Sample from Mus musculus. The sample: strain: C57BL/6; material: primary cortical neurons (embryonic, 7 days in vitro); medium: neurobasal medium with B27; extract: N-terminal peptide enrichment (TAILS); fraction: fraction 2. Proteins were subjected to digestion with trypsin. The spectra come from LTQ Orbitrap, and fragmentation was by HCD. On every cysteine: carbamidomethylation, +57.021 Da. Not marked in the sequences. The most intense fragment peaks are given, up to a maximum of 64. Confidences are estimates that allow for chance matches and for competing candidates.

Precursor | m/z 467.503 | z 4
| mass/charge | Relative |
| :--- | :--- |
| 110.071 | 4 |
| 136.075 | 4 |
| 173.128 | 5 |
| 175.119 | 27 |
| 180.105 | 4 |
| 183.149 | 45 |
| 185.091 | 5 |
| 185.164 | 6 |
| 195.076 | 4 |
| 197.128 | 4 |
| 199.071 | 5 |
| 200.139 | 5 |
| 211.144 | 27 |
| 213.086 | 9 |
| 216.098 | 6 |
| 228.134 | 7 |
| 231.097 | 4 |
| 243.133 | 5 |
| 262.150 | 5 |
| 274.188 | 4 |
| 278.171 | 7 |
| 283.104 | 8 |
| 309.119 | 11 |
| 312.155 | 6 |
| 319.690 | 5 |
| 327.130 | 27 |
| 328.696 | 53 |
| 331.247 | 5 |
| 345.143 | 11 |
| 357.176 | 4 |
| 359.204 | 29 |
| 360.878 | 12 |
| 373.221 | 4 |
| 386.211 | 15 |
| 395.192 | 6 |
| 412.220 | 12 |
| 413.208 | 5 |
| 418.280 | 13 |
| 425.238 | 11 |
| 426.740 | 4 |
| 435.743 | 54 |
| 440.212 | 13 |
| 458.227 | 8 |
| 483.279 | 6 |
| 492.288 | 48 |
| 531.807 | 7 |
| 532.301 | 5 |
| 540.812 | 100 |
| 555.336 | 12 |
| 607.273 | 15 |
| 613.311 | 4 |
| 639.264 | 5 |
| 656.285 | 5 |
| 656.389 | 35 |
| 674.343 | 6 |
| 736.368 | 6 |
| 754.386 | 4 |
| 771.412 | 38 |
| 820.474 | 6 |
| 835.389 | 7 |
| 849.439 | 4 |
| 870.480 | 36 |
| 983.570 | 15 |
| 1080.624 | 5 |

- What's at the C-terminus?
  R = arginine.

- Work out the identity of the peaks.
  y1 175.119 | y2 331.247 | y3 418.280 | y4 555.336 | y4^2 278.171 | y5 656.389 | y5^2 328.696 | y6 771.412 | y6^2 386.211 | y7 870.480 | y7^2 435.743 | y8 983.570 | y8^2 492.288 | y9 1080.624 | y9^2 540.812 | y9^3 360.878 | b2 231.097 | b3 345.143 | b4 458.227 | y5-H2O^2 319.690 | y6-NH3 754.386 | y7-H2O^2 426.740 | y8-H2O^2 483.279 | y9-H2O^2 531.807 | y9-NH3^2 532.301 | b2-H2O 213.086 | b3-H2O 327.130 | b4-H2O 440.212 | b6-H2O 656.285 | internal LP-CO 183.149 | internal NL-CO 200.139 | internal LP 211.144 | internal TN 216.098 | internal NL 228.134 | internal LE 243.133 | internal NLE 357.176 | internal PLVD 425.238 | immonium H 110.071

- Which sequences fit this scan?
    ETNLESLPLVDTHSK(me2)R	very likely, 90%